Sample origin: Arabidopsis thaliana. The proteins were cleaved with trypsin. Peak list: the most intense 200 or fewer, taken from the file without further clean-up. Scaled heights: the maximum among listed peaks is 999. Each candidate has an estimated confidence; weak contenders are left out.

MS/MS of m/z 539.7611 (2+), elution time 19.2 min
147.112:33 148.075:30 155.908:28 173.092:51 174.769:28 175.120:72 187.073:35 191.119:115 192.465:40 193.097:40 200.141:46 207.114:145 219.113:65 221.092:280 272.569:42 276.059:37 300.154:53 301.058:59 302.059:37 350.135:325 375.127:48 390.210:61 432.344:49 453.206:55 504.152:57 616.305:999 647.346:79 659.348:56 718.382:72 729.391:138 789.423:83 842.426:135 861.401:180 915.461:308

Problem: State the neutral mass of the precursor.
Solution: Neutral mass: 1077.508 Da; formula: (m/z − 1.00728) × 2.

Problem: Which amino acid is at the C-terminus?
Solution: R, that is, arginine.

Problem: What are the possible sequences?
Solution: YGELPENTR (confident)

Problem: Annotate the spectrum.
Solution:
y5: 616.305
b3: 350.135
y8: 915.461
b2: 221.092
y6: 729.391
y1: 175.120
y3: 390.210
int GEL: 300.154
a2: 193.097
int GE: 187.073

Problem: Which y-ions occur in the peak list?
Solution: y1, y3, y5, y6 and y8.

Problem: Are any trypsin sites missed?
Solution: No missed cleavages.